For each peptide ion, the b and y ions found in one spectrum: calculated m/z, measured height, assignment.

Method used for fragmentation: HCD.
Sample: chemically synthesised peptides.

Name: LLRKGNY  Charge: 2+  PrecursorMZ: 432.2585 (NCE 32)
"182.0812","513" = y1
"227.1754","145" = b2
"296.1241","66" = y2
"341.7216","434" = b6++
"375.7165","237" = y6++
"383.2765","250" = b3
"481.2405","171" = y4
"511.3715","250" = b4
"568.3929","381" = b5
"637.3416","789" = y5
"682.4359","736" = b6
"750.4257","999" = y6

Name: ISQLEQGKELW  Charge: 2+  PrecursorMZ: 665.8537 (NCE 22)
"201.1234","67" = b2
"205.0972","999" = y1
"318.1812","213" = y2
"329.1819","191" = b3
"442.2660","146" = b4
"447.2238","34" = y3
"507.2667","303" = b9++
"563.8088","326" = b10++
"565.7957","292" = y9++
"571.3086","135" = b5
"575.3188","34" = y4
"609.3117","123" = y10++
"632.3402","213" = y5
"699.3672","101" = b6
"756.3887","22" = b7
"760.3988","157" = y6
"884.4836","45" = b8
"889.4414","213" = y7
"1002.5255","168" = y8
"1013.5262","281" = b9
"1126.6102","629" = b10
"1130.5841","34" = y9
"1217.6161","56" = y10

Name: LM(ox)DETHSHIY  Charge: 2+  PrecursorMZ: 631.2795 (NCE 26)
"182.0812","90" = y1
"261.1267","150" = b2
"295.1652","250" = y2
"376.1537","70" = b3
"432.2242","50" = y3
"484.2005","879" = b8++
"501.2198","90" = y8++
"519.2562","140" = y4
"540.7426","999" = b9++
"574.7375","410" = y9++
"656.3151","120" = y5
"743.3029","70" = b6
"757.3628","120" = y6
"830.3349","90" = b7
"886.4053","90" = y7
"967.3938","549" = b8
"1001.4323","649" = y8
"1148.4677","50" = y9

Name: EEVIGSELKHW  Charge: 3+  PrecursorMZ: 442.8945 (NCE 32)
"205.0972","270" = y1
"259.0925","150" = b2
"342.1561","480" = y2
"356.6925","30" = y5++
"400.2085","270" = y6++
"428.7192","999" = y7++
"470.2510","140" = y3
"485.2613","490" = y8++
"534.7955","90" = y9++
"583.3351","180" = y4
"712.3777","130" = y5
"799.4097","140" = y6
"856.4312","729" = y7
"857.4251","310" = b8
"969.5153","40" = y8

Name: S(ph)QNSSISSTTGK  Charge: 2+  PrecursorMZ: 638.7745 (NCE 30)
"147.1128","40" = y1
"204.1343","90" = y2
"296.0642","80" = b2
"305.1819","80" = y3
"406.2296","60" = y4
"410.1071","30" = b3
"491.2460","20" = y10++
"493.2617","140" = y5
"497.1392","30" = b4
"580.2937","569" = y6
"693.3777","260" = y7
"780.4098","390" = y8
"867.4418","999" = y9
"981.4847","480" = y10

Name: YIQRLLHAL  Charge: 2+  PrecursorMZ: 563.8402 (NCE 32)
"132.1019","60" = y1
"203.1390","120" = y2
"277.1547","60" = b2
"337.7029","30" = b5++
"340.1979","220" = y3
"394.2449","30" = b6++
"405.2133","20" = b3
"425.7665","40" = y7++
"453.2820","20" = y4
"462.7743","789" = b7++
"482.3085","80" = y8++
"498.2929","340" = b8++
"561.3143","110" = b4
"674.3984","190" = b5
"722.4672","70" = y6
"787.4825","999" = b6
"850.5258","270" = y7
"924.5414","180" = b7
"963.6098","60" = y8
"995.5785","20" = b8